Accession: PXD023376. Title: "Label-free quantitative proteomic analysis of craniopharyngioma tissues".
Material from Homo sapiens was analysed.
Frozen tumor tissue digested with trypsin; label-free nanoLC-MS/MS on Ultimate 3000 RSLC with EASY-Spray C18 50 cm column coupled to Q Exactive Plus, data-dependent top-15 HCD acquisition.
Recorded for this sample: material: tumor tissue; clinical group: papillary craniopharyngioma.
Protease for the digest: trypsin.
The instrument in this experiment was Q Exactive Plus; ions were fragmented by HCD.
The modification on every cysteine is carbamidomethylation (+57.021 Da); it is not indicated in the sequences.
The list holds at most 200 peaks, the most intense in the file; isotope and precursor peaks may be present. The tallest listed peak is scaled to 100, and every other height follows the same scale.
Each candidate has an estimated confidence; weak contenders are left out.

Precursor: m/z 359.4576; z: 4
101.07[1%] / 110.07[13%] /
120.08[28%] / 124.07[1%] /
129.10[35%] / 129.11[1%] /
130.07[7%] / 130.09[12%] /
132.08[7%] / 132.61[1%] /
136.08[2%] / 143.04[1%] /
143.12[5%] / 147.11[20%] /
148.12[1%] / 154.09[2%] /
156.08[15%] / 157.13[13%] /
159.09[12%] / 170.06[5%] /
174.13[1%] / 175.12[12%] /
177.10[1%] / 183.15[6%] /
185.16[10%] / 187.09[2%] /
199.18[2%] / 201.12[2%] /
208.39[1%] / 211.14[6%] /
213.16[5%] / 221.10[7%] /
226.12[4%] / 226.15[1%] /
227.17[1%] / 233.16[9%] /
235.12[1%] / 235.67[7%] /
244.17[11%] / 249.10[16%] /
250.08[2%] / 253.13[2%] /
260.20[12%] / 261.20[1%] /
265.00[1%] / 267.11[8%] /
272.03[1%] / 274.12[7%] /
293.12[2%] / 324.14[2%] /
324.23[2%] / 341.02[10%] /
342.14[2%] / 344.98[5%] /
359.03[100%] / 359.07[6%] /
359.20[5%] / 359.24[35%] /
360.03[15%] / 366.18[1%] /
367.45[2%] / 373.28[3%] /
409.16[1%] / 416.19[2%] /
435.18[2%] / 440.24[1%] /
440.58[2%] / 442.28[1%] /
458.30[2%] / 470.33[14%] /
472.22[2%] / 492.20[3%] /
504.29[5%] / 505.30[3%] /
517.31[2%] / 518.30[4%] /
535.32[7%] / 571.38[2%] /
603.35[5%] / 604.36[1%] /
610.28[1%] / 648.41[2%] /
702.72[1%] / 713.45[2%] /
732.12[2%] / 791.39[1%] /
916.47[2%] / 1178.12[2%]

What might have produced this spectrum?
VEHWGLDKPLLK
Assignment confidence: secure
Alternatives: -

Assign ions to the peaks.
147.11 [y_1], 260.20 [y_2], 373.28 [y_3], 470.33 [y_4], 235.67 [y_4^2], 713.45 [y_6], 442.28 [y_8^2], 535.32 [y_9^2], 366.18 [b_3], 129.10 [y_1-18], 130.09 [y_1-17], 201.12 [a_2], 324.23 [internal PLL], 472.22 [internal WGLD], 110.07 [H immonium], 159.09 [W immonium], 148.12 [y_1 isotope], 261.20 [y_2 isotope]

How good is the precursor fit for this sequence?
Computed m/z 359.4580, giving -1.2 ppm error.

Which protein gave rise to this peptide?
HLA class II histocompatibility antigen, DQ alpha 1 chain (HLA-DQA1, P01909), residues 190 to 201.